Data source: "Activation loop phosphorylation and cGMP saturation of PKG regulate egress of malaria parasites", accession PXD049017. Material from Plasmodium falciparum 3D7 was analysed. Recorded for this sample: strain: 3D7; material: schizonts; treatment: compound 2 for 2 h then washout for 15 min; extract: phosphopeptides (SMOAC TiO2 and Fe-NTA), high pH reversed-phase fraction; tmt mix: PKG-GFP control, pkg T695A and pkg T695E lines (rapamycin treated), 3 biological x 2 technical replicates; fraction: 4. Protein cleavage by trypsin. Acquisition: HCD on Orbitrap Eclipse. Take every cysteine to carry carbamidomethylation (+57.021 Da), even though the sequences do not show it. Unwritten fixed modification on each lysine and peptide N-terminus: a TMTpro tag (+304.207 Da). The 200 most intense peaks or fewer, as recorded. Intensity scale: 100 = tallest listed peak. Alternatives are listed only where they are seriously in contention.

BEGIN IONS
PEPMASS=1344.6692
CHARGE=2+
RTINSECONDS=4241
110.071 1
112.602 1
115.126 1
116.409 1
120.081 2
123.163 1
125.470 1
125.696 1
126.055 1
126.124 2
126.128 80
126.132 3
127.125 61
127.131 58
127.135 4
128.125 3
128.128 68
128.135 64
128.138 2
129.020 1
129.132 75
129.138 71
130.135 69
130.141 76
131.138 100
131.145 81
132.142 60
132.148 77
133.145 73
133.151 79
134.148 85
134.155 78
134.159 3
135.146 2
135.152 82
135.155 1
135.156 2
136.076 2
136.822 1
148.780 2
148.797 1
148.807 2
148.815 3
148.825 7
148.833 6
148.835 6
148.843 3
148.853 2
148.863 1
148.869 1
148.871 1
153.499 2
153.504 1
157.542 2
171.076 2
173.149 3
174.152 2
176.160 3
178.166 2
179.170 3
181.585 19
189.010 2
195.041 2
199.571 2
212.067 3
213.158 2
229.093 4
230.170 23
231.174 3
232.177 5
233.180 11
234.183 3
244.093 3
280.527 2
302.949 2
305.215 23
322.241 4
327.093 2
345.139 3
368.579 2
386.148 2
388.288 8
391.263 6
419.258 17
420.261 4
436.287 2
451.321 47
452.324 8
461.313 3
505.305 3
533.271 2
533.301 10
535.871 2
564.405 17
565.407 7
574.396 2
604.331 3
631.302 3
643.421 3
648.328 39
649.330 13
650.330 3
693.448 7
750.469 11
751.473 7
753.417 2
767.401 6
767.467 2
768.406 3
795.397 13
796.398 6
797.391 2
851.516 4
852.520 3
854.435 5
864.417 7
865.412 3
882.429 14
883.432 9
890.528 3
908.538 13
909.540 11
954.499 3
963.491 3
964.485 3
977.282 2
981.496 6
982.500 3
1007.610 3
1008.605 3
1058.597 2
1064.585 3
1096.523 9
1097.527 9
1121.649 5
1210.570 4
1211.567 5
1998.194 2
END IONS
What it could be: {"NNDFSVDNNNENVGTGEIK": "99%"}
Calculated mass: 2687.3284 Da; Precursor error: -1.7 ppm; Backbone bonds with an ion: 16 of 18; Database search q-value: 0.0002; Protein: AP2 domain transcription factor AP2-L, putative (PF3D7_0730300, Q8IBF6); Location: 1204-1222; Organism: Plasmodium falciparum; Observed mass: 2687.324 Da; Order not fixed by the main ion series: N9-E11
Peak assignments:
451.321,y1+ +K
564.405,y2+ +I
693.448,y3+ +E
750.469,y4+ +G
851.516,y5+ +T
908.538,y6+ +G
1007.610,y7+ +V
1121.649,y8+ +N
854.435,y13++
419.258,b1+ +N
533.301,b2+ +N
648.328,b3+ +D
795.397,b4+ +F
882.429,b5+ +S
981.496,b6+ +V
1096.523,b7+ +D
1210.570,b8+ +N
890.528,y6-H2O+
631.302,b3-NH3+
864.417,b5-H2O+
963.491,b6-H2O+
391.263,a1+
505.305,a2+
767.401,a4+
229.093,int NN
244.093,int NE
345.139,int GTGE
120.081,imm F
305.215,tag ion
126.124,tag reporter
126.128,tag reporter
126.132,tag reporter
127.125,tag reporter
127.131,tag reporter
127.135,tag reporter
128.125,tag reporter
128.128,tag reporter
128.135,tag reporter
128.138,tag reporter
129.132,tag reporter
129.138,tag reporter
130.135,tag reporter
130.141,tag reporter
131.138,tag reporter
131.145,tag reporter
132.142,tag reporter
132.148,tag reporter
133.145,tag reporter
133.151,tag reporter
134.148,tag reporter
134.155,tag reporter
134.159,tag reporter
135.146,tag reporter
135.152,tag reporter
135.155,tag reporter
135.156,tag reporter
420.261,b1+ M+1
452.324,y1+ M+1
565.407,y2+ M+1
649.330,b3+ M+1
650.330,b3+ M+2
751.473,y4+ M+1
768.406,a4+ M+1
796.398,b4+ M+1
852.520,y5+ M+1
883.432,b5+ M+1
909.540,y6+ M+1
982.500,b6+ M+1
1008.605,y7+ M+1
1097.527,b7+ M+1
1211.567,b8+ M+1